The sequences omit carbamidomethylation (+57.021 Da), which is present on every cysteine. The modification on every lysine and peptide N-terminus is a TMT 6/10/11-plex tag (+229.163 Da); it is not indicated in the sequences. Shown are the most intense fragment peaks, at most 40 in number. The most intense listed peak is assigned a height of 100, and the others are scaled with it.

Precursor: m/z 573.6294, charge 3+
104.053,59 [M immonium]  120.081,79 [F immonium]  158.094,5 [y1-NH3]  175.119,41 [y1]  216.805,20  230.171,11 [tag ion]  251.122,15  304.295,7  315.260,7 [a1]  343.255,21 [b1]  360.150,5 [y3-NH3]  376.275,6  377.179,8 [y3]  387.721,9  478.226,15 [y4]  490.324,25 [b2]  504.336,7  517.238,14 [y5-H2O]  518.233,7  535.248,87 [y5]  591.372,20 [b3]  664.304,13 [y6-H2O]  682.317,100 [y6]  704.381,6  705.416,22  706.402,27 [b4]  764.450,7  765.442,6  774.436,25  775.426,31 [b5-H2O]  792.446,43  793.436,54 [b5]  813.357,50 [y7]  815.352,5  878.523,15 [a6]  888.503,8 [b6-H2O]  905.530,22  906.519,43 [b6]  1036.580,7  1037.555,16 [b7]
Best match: IFTN(+0.98)SLMFGTSDR (tentative); or IFTNSLMFGTSDR with an M+1 precursor (doubtful)
Deamidation and a 13C precursor both add about 1 Da.
Observed mass: 1717.866 Da

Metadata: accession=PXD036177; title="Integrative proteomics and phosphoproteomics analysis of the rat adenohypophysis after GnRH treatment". In terms of species, the sample is from Rattus norvegicus. Recorded for this sample: material: adenohypophysis; multiplexed conditions: negative control and GnRH (gonadorelin) treated. The proteins had been digested by trypsin. Which instrument and fragmentation? Q Exactive HF and HCD.